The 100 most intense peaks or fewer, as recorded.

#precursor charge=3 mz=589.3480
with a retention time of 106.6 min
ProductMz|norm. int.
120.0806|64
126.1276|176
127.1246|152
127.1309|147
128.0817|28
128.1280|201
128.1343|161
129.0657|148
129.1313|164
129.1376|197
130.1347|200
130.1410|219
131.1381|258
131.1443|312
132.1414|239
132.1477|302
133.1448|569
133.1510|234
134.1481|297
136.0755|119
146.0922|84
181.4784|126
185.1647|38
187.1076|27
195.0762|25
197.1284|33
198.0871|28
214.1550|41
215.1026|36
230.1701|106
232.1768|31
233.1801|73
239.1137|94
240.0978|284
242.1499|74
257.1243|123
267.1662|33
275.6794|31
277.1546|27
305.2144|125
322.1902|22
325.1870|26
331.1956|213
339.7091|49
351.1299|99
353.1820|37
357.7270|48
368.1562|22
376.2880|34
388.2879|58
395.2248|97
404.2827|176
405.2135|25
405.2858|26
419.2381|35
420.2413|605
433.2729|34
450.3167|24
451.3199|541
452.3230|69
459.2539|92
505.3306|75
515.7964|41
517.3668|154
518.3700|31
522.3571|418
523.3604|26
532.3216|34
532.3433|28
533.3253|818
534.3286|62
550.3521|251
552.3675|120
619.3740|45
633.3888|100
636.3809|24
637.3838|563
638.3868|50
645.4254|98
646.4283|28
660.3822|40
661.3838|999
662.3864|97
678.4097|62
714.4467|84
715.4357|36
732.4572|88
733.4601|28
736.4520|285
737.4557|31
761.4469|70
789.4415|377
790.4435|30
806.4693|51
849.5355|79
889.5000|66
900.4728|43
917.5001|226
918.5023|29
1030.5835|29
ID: (+304.21)-DLQQQLVDAK(+304.21) (confidence 0.99)
PTMs: a TMTpro tag on the N-terminus and a TMTpro tag on K10; Monoisotopic mass: 1765.0231 Da; Precursor error: -0.5 ppm; Intensity explained: 73%; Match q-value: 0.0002; Order not shown by the fragments: none
Fragment annotation:
mz,ion
126.1276,reporter
127.1246,reporter
127.1309,reporter
128.1280,reporter
128.1343,reporter
129.1313,reporter
129.1376,reporter
130.1347,reporter
130.1410,reporter
131.1381,reporter
131.1443,reporter
132.1414,reporter
132.1477,reporter
133.1448,reporter
133.1510,reporter
134.1481,reporter
187.1076,VD-28 internal
214.1550,LQ-28 internal
215.1026,VD internal
242.1499,LQ internal
257.1243,QQ internal
305.2144,cleaved tag
420.2413,b1
451.3199,y1
452.3230,y1 isotope
505.3306,a2
522.3571,y2
523.3604,y2 isotope
533.3253,b2
534.3286,b2 isotope
619.3740,y3-18
633.3888,a3
637.3838,y3
638.3868,y3 isotope
661.3838,b3
662.3864,b3 isotope
736.4520,y4
737.4557,y4 isotope
761.4469,a4
789.4415,b4
790.4435,b4 isotope
849.5355,y5
889.5000,a5
900.4728,b5-17
917.5001,b5
918.5023,b5 isotope
1030.5835,b6

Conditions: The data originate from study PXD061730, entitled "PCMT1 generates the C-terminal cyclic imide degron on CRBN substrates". The study's record names Homo sapiens and Mus musculus. Digestion enzyme: trypsin. MS/MS on Orbitrap Eclipse, fragmentation by HCD.